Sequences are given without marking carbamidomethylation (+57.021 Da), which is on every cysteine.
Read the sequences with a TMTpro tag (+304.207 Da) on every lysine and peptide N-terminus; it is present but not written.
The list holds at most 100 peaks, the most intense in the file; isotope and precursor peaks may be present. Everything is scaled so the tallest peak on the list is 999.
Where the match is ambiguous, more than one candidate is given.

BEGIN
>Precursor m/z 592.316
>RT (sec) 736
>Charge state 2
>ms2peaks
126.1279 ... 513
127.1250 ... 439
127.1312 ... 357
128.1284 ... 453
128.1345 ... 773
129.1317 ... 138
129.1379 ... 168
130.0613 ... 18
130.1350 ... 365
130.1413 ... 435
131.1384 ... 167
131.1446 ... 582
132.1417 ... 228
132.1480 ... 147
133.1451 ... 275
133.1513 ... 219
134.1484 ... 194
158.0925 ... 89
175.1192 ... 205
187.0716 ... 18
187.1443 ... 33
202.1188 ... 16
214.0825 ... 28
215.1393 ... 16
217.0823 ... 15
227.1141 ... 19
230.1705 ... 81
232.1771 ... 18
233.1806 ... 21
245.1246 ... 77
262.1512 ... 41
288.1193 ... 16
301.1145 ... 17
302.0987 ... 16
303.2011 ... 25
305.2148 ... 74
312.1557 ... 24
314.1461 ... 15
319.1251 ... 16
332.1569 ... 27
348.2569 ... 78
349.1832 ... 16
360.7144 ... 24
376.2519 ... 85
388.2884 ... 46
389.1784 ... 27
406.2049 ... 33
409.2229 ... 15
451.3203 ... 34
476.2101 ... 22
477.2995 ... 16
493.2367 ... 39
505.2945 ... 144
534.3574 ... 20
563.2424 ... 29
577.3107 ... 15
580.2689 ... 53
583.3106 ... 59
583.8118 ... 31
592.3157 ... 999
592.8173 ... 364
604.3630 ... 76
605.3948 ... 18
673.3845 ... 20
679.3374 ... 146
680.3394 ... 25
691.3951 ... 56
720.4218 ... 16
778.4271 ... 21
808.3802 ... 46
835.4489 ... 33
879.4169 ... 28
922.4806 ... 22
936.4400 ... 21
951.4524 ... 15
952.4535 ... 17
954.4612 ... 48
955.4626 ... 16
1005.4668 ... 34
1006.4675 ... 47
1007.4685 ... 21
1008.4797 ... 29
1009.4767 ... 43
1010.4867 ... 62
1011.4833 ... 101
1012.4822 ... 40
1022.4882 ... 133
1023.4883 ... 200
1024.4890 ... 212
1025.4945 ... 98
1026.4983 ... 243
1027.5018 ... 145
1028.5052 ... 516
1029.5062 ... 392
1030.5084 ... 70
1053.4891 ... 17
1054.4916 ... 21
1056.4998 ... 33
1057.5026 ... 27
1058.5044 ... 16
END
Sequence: AEVSSGSSR
Confidence: near certain
Alternatives: -
Monoisotopic mass: 1182.6165 Da; Intensity explained: 72%; Bonds covered: 8 of 8; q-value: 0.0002; Observed mass: 1182.617 Da; Stretches of unproven order: none
Fragment assignments: y_1+ = 175.1192, y_2+ = 262.1512, y_3+ = 349.1832, y_4+ = 406.2049, y_5+ = 493.2367, y_6+ = 580.2689, y_7+ = 679.3374, y_8+ = 808.3802, b_1+ = 376.2519, b_2+ = 505.2945, b_3+ = 604.3630, b_4+ = 691.3951, b_5+ = 778.4271, b_6+ = 835.4489, b_7+ = 922.4806, y_1-NH3+ = 158.0925, y_2-NH3+ = 245.1246, y_3-NH3+ = 332.1569, y_4-NH3+ = 389.1784, y_5-NH3+ = 476.2101, y_6-NH3+ = 563.2424, b_4-H2O+ = 673.3845, a_1+ = 348.2569, a_2+ = 477.2995, precursor-H2O++ = 583.3106, precursor++ = 592.3157, int. SSGS = 319.1251, intact tag = 305.2148, reporter ion = 126.1279, reporter ion = 127.1250, reporter ion = 127.1312, reporter ion = 128.1284, reporter ion = 128.1345, reporter ion = 129.1317, reporter ion = 129.1379, reporter ion = 130.1350, reporter ion = 130.1413, reporter ion = 131.1384, reporter ion = 131.1446, reporter ion = 132.1417, reporter ion = 132.1480, reporter ion = 133.1451, reporter ion = 133.1513, reporter ion = 134.1484, precursor-H2O++ isotope = 583.8118, precursor++ isotope = 592.8173, y_7+ isotope = 680.3394

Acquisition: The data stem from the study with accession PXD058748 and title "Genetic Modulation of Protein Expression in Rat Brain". The sample was prepared from Rattus norvegicus. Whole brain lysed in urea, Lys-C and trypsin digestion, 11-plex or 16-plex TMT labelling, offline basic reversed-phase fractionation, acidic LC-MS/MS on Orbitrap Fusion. The sample: material: whole brain. Proteolysis was carried out with trypsin. How were the spectra acquired? On Orbitrap Fusion, using HCD.